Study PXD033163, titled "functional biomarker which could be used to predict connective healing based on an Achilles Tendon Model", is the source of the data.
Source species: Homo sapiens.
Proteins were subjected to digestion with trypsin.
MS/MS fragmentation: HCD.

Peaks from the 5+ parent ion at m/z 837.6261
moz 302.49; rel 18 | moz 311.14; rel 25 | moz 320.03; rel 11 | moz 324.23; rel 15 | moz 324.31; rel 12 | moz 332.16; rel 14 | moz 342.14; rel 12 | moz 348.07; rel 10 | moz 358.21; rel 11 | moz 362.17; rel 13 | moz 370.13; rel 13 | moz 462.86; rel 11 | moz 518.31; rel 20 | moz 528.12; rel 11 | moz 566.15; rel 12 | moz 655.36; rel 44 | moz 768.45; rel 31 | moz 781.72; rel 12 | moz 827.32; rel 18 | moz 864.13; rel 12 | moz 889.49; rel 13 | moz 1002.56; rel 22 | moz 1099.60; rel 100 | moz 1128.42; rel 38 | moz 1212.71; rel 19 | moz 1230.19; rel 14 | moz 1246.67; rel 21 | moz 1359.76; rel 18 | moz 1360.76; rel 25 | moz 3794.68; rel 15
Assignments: y9 (1099.60), y5 (655.36), b9 (1128.42), y6 (768.45), b2 (311.14), y11 iso1 (1360.76), y10 (1246.67), y4 (518.31), b7 (827.32), y11 (1359.76), int PIL (324.23), int FPS (332.16), int PIF (358.21)
Match: FYTEDGNWDLVGNNTPIFFIRDPILFPSFIHSQKR (0.90)
Theoretical neutral mass: 4183.0956 Da; Mass error: -0.4 ppm; Cleavages seen: 9 of 34; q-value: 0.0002; Protein: Catalase (CAT, P04040); Protein positions: 136-170; Species: Homo sapiens; Residues whose order the peaks leave open: F1-Y2, T3-N7, W8-D9, L10-I24, P27-F29, S32-R35